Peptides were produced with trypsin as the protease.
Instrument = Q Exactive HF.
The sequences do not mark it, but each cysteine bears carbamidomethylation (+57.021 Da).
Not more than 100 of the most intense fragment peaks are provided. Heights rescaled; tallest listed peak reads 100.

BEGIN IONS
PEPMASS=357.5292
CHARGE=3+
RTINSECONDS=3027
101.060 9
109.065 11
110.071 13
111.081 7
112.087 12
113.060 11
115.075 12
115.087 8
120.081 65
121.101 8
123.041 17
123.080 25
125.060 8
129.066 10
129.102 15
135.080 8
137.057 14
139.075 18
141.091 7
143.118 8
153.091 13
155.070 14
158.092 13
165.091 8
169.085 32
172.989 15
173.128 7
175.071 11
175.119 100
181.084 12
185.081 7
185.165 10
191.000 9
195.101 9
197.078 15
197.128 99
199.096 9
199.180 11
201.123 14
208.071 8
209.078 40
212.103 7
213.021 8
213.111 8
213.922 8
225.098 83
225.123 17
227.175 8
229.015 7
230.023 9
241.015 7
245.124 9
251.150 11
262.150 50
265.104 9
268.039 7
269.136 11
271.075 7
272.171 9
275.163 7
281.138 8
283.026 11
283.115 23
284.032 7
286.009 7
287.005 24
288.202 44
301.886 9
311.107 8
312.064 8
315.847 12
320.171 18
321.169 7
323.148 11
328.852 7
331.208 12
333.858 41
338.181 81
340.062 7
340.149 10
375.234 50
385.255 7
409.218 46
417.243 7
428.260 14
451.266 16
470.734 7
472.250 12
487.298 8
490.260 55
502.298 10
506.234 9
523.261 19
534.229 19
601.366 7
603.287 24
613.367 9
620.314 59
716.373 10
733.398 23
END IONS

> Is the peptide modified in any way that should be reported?
The answer is no.

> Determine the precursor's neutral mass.
It is 1069.566 Da, since (m/z − 1.00728) × 3 gives that value.

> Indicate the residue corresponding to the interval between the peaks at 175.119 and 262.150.
Peak-to-peak difference 87.031; matches serine (S), residue mass 87.032.

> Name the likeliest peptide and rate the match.
LSHLPNFSR (firm)

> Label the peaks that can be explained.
{"y1": 175.119, "y2": 262.150, "y3": 409.218, "y4": 523.261, "y5": 620.314, "y6": 733.398, "b2": 201.123, "b3": 338.181, "b4": 451.266, "y1-NH3": 158.092, "y2-NH3": 245.124, "y4-NH3": 506.234, "y5-NH3": 603.287, "y6-NH3": 716.373, "y8-NH3 2+": 470.734, "b3-H2O": 320.171, "a2": 173.128, "Imm-H": 110.071, "Imm-R-NH3": 112.087, "Imm-F": 120.081}

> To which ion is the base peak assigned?
mz=175.119; ion=y1; description=the last residue (R), charge 1+

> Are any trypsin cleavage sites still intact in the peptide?
None present.

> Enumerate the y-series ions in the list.
y1, y2, y3, y4, y5 and y6.

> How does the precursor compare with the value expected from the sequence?
Computed m/z 357.5296, giving -1.0 ppm error.